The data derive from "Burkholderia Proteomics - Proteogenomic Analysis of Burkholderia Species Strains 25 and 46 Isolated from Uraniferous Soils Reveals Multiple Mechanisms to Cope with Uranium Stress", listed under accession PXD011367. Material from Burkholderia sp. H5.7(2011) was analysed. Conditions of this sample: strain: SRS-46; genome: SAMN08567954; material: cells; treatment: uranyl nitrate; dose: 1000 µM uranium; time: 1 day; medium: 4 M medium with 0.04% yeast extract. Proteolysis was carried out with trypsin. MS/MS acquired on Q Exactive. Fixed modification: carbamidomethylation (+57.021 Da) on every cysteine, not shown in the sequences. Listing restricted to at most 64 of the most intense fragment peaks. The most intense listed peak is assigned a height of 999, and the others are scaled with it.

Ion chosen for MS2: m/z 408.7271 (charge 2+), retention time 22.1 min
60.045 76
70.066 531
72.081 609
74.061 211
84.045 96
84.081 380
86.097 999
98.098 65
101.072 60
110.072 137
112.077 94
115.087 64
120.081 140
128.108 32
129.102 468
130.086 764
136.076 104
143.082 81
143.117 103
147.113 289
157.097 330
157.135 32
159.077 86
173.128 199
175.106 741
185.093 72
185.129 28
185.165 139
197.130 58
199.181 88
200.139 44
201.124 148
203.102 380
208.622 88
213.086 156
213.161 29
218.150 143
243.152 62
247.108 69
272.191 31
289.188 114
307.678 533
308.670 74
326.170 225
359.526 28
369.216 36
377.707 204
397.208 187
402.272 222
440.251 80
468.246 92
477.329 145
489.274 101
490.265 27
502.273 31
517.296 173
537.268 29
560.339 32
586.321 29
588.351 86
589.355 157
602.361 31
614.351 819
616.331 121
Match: TTPDLAAK
ID confidence: secure, 99%
Chemical formula: C35H61N9O13 | Error: +0.9 ppm | Intensity explained: 67% | Bonds covered: 6 of 7 | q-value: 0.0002 | Measured neutral mass: 815.440 Da | Residues the ladder does not order: none
Fragment matches: 70.066 = immonium P, 74.061 = a1, 84.081 = immonium K-NH3, 86.097 = immonium L/I, 115.087 = internal AA-CO, 129.102 = y1-H2O, 130.086 = y1-NH3, 143.082 = internal AA, 147.113 = y1, 157.135 = internal LA-CO, 175.106 = a2, 185.093 = b2-H2O, 185.129 = internal LA, 200.139 = y2-H2O, 201.124 = y2-NH3, 203.102 = b2, 213.086 = internal PD, 218.150 = y2, 289.188 = y3, 307.678 = y6^2+, 326.170 = internal PDL, 397.208 = internal PDLA, 402.272 = y4, 468.246 = internal PDLAA, 517.296 = y5, 614.351 = y6